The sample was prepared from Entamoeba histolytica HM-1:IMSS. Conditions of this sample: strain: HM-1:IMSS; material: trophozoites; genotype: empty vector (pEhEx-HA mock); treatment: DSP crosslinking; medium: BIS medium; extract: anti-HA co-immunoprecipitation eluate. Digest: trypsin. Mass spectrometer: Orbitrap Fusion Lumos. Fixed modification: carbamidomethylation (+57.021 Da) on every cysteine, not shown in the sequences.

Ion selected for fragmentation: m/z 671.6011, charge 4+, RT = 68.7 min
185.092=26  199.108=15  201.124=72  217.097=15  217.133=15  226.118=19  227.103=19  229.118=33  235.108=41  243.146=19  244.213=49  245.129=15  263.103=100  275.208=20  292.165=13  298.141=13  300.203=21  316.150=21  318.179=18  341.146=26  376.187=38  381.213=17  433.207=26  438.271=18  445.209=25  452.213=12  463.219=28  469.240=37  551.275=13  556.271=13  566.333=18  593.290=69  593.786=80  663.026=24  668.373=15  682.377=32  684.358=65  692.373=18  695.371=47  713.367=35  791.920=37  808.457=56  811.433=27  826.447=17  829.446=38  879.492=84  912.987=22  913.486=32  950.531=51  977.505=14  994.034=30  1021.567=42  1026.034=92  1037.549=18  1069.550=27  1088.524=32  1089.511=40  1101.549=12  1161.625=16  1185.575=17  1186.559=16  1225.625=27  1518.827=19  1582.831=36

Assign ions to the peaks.
1026.034 y18 2+, 879.492 y7, 684.358 y18 3+, 808.457 y6, 950.531 y8, 695.371 y5, 1021.567 y9, 376.187 int. FDL, 469.240 int. PENK, 791.920 y14 2+, 1582.831 y14, 713.367 y19 3+, 913.486 y16 2+ M+1, 994.034 y18-CH4SO 2+, 463.219 int. FDLS, 1225.625 y11, 1069.550 y19 2+, 433.207 b4, 341.146 int. PEN, 912.987 y16 2+, 316.150 int. DLS, 275.208 y2, 1518.827 y14-CH4SO, 318.179 b3, 438.271 y3, 566.333 y4, 1037.549 y19-CH4SO 2+, 1161.625 y11-CH4SO, 977.505 y17 2+, 298.141 int. DLS-H2O, 1101.549 b10

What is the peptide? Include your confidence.
AVFDLSPENKPFLGM(ox)AAAIEQYKK, probability 99%

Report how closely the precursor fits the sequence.
Calculated m/z: 671.6005; error: +1.0 ppm.

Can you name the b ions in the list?
b3, b4 and b10.

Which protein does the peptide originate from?
Copine, putative (EHI_163260, C4MBJ7), residues 107 to 130.

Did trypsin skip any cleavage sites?
Yes; the enzyme missed 1, after K23.